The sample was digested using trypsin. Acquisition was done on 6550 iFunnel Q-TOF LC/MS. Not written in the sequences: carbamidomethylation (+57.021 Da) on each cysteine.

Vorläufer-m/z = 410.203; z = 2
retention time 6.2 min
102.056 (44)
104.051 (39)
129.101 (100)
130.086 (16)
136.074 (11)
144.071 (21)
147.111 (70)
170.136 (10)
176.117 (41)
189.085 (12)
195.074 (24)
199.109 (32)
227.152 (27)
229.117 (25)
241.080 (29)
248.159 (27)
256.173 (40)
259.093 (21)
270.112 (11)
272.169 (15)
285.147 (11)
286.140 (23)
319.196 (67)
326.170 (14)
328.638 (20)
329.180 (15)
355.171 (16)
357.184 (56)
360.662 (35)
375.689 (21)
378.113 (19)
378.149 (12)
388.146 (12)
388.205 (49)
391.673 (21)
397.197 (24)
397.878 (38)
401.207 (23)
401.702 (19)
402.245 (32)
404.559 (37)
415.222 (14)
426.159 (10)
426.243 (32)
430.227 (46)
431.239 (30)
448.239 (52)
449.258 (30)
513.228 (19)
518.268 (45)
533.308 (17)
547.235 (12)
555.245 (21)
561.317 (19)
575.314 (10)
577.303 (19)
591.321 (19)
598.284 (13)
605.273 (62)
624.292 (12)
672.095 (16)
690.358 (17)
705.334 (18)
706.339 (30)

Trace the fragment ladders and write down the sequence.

Neutral precursor mass: 818.391 Da, from m/z 410.203 at charge 2+.

y series read C-terminus first; origin at water plus a proton (19.018):
y1 147.111: +128.093 = K
y2 248.159: +101.048 = T
y3 319.196: +71.037 = A
y4 448.239: +129.043 = E
y5 561.317: +113.078 = L/I
y6 690.358: +129.041 = E
Taking the last y ion from MH+ leaves 129.04 = E

Matched to EEIEATK, 818.402 Da calc. The steps do not tell L from I, so the letters chosen there are not shown by the ladders.

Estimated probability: 0.85
Peak identities:
- a1, 102.056
- y1-H2O, 129.101
- y1-NH3, 130.086
- y1, 147.111
- b2-H2O, 241.080
- y2, 248.159
- b2, 259.093
- y3, 319.196
- p-H2O^2, 401.207
- p-NH3^2, 401.702
- y4-H2O, 430.227
- y4, 448.239
- y5, 561.317
- y6, 690.358